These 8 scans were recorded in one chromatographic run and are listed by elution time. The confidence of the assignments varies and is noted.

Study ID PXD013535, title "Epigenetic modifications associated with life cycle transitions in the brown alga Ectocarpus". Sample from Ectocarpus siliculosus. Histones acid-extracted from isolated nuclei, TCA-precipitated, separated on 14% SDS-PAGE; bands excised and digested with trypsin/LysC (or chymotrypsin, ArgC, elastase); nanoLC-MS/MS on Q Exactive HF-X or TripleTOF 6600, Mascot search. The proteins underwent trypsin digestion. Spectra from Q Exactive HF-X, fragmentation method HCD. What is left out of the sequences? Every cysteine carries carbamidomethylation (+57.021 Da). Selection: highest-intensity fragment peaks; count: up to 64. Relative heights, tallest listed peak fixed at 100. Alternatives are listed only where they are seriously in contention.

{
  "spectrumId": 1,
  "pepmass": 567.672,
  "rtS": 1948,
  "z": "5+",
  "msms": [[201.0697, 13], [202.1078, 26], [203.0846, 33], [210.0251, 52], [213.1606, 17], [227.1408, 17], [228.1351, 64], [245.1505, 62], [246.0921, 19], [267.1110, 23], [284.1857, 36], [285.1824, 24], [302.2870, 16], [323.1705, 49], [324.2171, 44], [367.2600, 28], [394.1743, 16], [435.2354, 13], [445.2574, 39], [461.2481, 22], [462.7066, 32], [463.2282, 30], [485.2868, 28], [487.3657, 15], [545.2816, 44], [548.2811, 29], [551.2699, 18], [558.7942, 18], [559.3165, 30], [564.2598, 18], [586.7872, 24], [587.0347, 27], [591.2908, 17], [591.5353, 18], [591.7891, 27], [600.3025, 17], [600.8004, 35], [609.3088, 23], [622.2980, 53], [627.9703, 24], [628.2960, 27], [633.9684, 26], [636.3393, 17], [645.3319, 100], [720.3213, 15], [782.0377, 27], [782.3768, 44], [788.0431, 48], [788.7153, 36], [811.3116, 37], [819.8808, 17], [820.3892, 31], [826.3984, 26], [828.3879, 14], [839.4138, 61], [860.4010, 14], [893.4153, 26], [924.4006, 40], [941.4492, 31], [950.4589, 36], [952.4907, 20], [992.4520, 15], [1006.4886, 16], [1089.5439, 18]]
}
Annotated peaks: y4 at 461.2481 | y5 +S at 548.2811 | y6 +P at 645.3319 | y6++ at 323.1705 | y7 +H at 782.3768 | y8 +G at 839.4138 | y9 +I at 952.4907 | y10 +H at 1089.5439 | y10++ at 545.2816 | y11++ +Q at 609.3088 | y16++ at 820.3892 | y25+++ at 893.4153 | b3 +GVA at 228.1351 | b18+++ at 628.2960 | y11-H2O++ at 600.3025 | y11-NH3++ at 600.8004 | p-NH3^5 at 564.2598 | internal-PVEH at 463.2282
Likeliest peptide: GVAM[Oxidation]NPVEHPFGGGNHQHIGHPSTANR (probable)

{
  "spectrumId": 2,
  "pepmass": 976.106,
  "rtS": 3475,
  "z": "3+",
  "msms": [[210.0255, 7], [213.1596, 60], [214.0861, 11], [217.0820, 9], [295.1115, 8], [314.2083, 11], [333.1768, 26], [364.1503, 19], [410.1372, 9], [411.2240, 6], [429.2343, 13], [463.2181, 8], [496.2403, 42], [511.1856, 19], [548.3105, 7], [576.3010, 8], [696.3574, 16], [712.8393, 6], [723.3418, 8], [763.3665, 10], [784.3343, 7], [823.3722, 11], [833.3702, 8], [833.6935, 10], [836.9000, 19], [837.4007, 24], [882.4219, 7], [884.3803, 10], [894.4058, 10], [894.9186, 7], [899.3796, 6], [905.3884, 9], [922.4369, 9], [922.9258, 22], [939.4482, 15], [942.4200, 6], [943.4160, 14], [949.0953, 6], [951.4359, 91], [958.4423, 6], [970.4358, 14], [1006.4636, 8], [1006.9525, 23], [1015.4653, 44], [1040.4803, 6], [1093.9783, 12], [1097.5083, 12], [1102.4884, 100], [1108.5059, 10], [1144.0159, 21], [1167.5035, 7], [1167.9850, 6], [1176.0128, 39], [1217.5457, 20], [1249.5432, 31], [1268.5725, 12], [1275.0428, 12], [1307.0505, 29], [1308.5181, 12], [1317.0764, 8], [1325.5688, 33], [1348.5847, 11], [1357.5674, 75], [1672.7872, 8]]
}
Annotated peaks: y3 +GEK at 333.1768 | y4 +Y at 496.2403 | y6 +SI at 696.3574 | y8 +GE at 882.4219 | y9 +G at 939.4482 | y10 +T at 1040.4803 | y11 +G at 1097.5083 | y13 +GN at 1268.5725 | y14++ +R at 712.8393 | y15++ +T at 763.3665 | y16 +F at 1672.7872 | y16++ at 836.9000 | y19++ +GGD[Methyl] at 958.4423 | y21++ +CQ at 1102.4884 | y22++ +M[Oxidation] at 1176.0128 | y23++ +F at 1249.5432 | y24++ +D at 1307.0505 | y25++ +T at 1357.5674 | y25+++ at 905.3884 | b2 +VI at 213.1596 | b3 +T at 314.2083 | b4 +D at 429.2343 | b5 +F at 576.3010 | b6 +M[Oxidation] at 723.3418 | y21-NH3++ at 1093.9783 | y22-NH3++ at 1167.5035 | y23-CH4SO++ at 1217.5457 | y25-CH4SO++ at 1325.5688 | y25-H2O++ at 1348.5847 | b4-H2O at 411.2240 | b25-H2O++ at 1317.0764 | a5 at 548.3105 | p-NH3+++ at 970.4358 | internal-TD at 217.0820 | internal-FM[Oxidation] at 295.1115 | internal-TDF at 364.1503 | internal-DFM[Oxidation] at 410.1372 | internal-IYGE at 463.2181 | internal-TDFM[Oxidation] at 511.1856 | y16++ isotope at 837.4007
Likeliest peptide: VITDFM[Oxidation]CQGGD[Methyl]FTRGNGTGGESIYGEK (favoured) / VITDFM[Oxidation]CQGGDFTR[Methyl]GNGTGGESIYGEK (outside chance)
Too few site-determining ions to place the modification firmly.

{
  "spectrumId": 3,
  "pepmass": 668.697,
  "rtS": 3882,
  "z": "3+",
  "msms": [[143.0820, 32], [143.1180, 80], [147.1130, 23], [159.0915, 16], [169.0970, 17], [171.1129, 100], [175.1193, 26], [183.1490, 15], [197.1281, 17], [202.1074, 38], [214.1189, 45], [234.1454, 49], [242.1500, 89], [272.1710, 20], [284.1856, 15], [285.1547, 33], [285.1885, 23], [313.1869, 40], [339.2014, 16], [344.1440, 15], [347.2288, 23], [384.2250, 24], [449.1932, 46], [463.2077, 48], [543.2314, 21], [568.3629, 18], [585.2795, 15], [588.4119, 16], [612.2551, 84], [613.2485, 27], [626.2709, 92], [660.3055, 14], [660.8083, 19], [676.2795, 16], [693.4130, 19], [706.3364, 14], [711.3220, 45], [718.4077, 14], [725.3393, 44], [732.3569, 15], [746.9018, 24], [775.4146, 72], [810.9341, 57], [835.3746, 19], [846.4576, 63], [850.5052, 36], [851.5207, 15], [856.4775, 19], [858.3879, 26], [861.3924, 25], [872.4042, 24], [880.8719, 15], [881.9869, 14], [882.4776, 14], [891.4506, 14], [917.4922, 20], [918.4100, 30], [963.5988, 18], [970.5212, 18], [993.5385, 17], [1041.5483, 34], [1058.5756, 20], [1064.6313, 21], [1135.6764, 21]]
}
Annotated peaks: y1 +K at 147.1130 | y2 +S at 234.1454 | y3 +I at 347.2288 | y5 +KI at 588.4119 | y7 +FD at 850.5052 | y8 +I at 963.5988 | y9 +T at 1064.6313 | y10 +A at 1135.6764 | y15++ at 746.9018 | y16++ +G at 775.4146 | y17++ +A at 810.9341 | y18++ +A at 846.4576 | y20++ +AA at 917.4922 | b2 +AV at 171.1129 | b3 +A at 242.1500 | b4 +A at 313.1869 | b5 +A at 384.2250 | a2 at 143.1180 | internal-AA at 143.0820 | internal-AAA at 214.1189 | internal-AAAA at 285.1547
Likeliest peptide: AVAAAAGGGGGEATIFDKIISK (secure)

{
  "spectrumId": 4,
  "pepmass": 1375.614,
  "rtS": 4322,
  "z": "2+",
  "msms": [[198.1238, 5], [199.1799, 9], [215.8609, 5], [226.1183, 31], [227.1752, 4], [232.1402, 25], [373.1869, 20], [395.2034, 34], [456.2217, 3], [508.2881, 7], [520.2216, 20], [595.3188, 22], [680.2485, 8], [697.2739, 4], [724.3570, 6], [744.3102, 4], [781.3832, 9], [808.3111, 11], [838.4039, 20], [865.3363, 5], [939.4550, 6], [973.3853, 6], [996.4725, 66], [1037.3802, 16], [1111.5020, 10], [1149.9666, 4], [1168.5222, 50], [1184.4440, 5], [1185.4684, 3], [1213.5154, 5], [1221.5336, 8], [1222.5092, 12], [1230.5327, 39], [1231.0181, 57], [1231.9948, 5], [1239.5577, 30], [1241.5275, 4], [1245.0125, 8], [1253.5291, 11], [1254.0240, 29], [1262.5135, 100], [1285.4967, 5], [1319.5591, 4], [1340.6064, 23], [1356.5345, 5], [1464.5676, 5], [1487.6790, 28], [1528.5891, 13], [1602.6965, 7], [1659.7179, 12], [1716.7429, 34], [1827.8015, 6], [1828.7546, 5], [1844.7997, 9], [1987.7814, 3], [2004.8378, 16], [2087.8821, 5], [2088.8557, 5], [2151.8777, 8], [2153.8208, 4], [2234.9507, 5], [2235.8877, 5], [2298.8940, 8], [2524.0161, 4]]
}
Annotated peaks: y2 +GR at 232.1402 | y3 +Y at 395.2034 | y4 +I at 508.2881 | y5 +S at 595.3188 | y6 +E at 724.3570 | y7 +G at 781.3832 | y8 +G at 838.4039 | y9 +T at 939.4550 | y10 +G at 996.4725 | y11 +D at 1111.5020 | y12 +G at 1168.5222 | y13 +A at 1239.5577 | y14 +T at 1340.6064 | y15 +F at 1487.6790 | y16 +D at 1602.6965 | y17 +G at 1659.7179 | y18 +G at 1716.7429 | y19 +Q at 1844.7997 | y20 +C at 2004.8378 | y21 +M[Oxidation] at 2151.8777 | y22++ +F at 1149.9666 | y24 +PQ at 2524.0161 | y24++ at 1262.5135 | b2 +II at 227.1752 | y13-H2O at 1221.5336 | y20-NH3 at 1987.7814 | y21-CH4SO at 2087.8821 | y22-CH4SO at 2234.9507 | y24-CH4SO++ at 1230.5327 | y24-H2O++ at 1253.5291 | y24-NH3++ at 1254.0240 | a2 at 199.1799 | internal-PQ-CO at 198.1238 | internal-PQ at 226.1183 | internal-PQF at 373.1869 | internal-PQFM[Oxidation] at 520.2216 | internal-PQFM[Oxidation]C at 680.2485 | internal-PQFM[Oxidation]CQ at 808.3111
Likeliest peptide: IIPQFM[Oxidation]CQGGDFTAGDGTGGESIYGR (secure)

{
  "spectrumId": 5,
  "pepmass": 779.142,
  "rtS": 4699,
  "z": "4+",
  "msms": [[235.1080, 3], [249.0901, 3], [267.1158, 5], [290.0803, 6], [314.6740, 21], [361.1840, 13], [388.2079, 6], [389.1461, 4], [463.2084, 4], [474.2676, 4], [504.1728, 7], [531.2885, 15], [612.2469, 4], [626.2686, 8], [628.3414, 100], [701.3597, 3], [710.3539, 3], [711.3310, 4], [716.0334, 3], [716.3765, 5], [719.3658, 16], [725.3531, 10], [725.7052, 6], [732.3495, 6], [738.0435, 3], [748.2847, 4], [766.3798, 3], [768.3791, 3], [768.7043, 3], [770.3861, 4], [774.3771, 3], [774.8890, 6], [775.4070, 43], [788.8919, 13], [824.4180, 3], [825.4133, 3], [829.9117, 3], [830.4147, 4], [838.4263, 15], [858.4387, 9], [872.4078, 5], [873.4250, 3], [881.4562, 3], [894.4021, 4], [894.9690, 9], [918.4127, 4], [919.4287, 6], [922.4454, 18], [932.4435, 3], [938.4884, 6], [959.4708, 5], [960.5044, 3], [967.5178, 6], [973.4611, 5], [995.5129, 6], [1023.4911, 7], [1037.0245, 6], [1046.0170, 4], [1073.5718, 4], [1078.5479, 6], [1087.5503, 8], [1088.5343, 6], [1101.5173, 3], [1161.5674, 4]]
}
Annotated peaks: y3 +GER at 361.1840 | y4 +I at 474.2676 | y5 +G at 531.2885 | y6 +P at 628.3414 | y6++ at 314.6740 | y7 +F at 775.4070 | y7++ at 388.2079 | y8 +M[Oxidation] at 922.4454 | y9 +T at 1023.4911 | b12++ at 732.3495 | b13++ +I at 788.8919 | b14++ +V at 838.4263 | b15++ +L at 894.9690 | b16++ +S at 938.4884 | b18++ +GG at 995.5129 | b14-NH3++ at 829.9117 | b19-H2O++ at 1037.0245 | b20-H2O++ at 1087.5503 | b21-NH3++ at 1161.5674 | p-NH3++++ at 774.8890 | internal-TM[Oxidation] at 249.0901 | b14-NH3++ isotope at 830.4147
Likeliest peptide: CDVDIR[Methyl]KDLYGNIVLSGGTTM[Oxidation]FPGIGER (outside chance) / CDVDIRK[Methyl]DLYGNIVLSGGTTM[Oxidation]FPGIGER (outside chance) / CD[Methyl]VDIRKDLYGNIVLSGGTTM[Oxidation]FPGIGER (outside chance)
Too few site-determining ions to place the modification firmly.

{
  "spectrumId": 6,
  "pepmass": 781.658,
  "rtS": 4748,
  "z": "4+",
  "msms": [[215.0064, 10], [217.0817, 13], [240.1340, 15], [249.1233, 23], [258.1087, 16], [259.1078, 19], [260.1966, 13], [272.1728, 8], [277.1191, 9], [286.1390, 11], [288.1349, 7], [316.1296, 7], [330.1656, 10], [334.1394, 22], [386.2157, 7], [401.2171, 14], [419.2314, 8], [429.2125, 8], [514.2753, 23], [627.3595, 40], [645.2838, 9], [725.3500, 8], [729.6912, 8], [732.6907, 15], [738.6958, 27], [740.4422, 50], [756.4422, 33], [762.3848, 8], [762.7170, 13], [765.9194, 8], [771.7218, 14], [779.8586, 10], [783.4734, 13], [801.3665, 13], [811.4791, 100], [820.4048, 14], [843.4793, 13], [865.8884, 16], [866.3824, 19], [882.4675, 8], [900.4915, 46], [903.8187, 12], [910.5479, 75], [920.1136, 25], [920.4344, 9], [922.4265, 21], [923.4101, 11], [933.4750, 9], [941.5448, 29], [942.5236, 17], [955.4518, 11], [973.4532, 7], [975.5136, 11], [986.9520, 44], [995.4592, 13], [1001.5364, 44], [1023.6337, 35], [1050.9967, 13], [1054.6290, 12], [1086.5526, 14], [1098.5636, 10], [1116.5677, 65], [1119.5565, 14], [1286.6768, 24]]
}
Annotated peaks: y2 +PR at 272.1728 | y3 +N at 386.2157 | y4 +Q at 514.2753 | y5 +I at 627.3595 | y6 +I at 740.4422 | y7 +A at 811.4791 | y8 +V at 910.5479 | y9 +L at 1023.6337 | y24+++ at 903.8187 | b15++ at 801.3665 | b16++ +E at 865.8884 | b17++ +I at 922.4265 | b18++ +E at 986.9520 | b19++ +K at 1050.9967 | b20+++ +L at 738.6958 | b21+++ +V at 771.7218 | y20-H2O++ at 1098.5636 | internal-AGE at 258.1087 | b16++ isotope at 866.3824
Likeliest peptide: AEVDPNKRAGEM[Oxidation]TADEIEKLVAIIQNPR (probable)

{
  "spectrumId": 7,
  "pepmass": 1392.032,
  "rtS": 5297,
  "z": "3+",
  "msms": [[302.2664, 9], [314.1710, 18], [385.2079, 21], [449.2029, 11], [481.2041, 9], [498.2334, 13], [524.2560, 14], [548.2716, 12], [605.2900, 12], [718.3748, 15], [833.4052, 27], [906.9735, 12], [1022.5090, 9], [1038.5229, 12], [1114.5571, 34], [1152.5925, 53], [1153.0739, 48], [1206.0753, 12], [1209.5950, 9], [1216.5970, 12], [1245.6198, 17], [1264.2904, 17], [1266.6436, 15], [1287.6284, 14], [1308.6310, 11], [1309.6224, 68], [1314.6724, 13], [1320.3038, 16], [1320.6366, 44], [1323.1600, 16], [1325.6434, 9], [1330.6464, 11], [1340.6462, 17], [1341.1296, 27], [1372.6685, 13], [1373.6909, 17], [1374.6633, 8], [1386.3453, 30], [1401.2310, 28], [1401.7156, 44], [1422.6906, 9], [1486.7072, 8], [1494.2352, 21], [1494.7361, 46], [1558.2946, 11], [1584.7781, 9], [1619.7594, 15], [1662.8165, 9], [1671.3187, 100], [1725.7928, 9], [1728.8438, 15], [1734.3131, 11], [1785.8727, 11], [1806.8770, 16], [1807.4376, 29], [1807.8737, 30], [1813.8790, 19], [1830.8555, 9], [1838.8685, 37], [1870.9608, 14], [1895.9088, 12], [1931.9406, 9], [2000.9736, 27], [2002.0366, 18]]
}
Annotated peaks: y4 at 524.2560 | y16++ at 906.9735 | y19++ +SGS at 1022.5090 | y21++ +PY at 1152.5925 | y22++ +Q at 1216.5970 | y24++ +NV at 1323.1600 | y26++ +GV at 1401.2310 | y27++ +W at 1494.2352 | y28++ +K at 1558.2946 | y30++ +PE at 1671.3187 | y31++ +D at 1728.8438 | y33++ +GL at 1813.8790 | y36+++ +EAY at 1330.6464 | b3 +ALE at 314.1710 | b4 +A at 385.2079 | b5 +Y at 548.2716 | b6 +G at 605.2900 | b7 +L at 718.3748 | b8 +D at 833.4052 | b12 at 1373.6909 | b17 at 1870.9608 | y24-NH3++ at 1314.6724 | y30-NH3++ at 1662.8165 | b27-H2O++ at 1422.6906 | p-NH3+++ at 1386.3453 | internal-YGLD at 449.2029 | y27++ isotope at 1494.7361
Likeliest peptide: ALEAYGLDPEKWGVNVQPYSGSPANFAAYTALLRPHDR (probable)

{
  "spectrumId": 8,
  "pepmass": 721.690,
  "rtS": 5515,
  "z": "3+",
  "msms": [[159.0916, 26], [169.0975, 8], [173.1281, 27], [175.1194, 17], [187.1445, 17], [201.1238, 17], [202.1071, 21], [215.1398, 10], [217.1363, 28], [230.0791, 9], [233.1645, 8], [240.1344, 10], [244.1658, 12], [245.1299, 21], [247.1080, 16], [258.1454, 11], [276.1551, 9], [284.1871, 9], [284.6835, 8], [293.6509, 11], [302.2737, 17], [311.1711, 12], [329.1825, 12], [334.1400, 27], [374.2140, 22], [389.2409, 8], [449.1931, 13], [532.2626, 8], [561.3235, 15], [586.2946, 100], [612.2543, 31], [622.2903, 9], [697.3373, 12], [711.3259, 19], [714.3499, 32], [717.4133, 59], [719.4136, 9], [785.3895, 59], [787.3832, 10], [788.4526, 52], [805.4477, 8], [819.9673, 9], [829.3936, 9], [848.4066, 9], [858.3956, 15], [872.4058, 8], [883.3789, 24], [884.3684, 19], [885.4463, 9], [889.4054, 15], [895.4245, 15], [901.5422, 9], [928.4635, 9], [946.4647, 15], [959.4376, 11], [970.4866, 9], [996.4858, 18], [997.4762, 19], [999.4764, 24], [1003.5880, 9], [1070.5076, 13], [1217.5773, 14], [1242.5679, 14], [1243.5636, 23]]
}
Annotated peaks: y1 +R at 175.1194 | y3 +QA at 374.2140 | y5 +PD at 586.2946 | y5++ at 293.6509 | y6 +Q at 714.3499 | y7 +A at 785.3895 | y9 +DV at 999.4764 | y10 +A at 1070.5076 | y11 +F at 1217.5773 | b2 +ML at 245.1299 | b5 +VGM at 532.2626 | b9 at 946.4647 | y6-NH3 at 697.3373 | b8-H2O at 829.3936 | b9-H2O at 928.4635 | a2 at 217.1363 | internal-FAD at 334.1400
Likeliest peptide: MLVGMVDTVFADVAQPDQAR (secure)
Looks chimeric with: YPSISYGDLYTLAGVTAIEK (3+), giving y2 at 276.1551 | y3 at 389.2409 | y5 at 561.3235 | y7 at 717.4133 | y8 at 788.4526 | b8 at 883.3789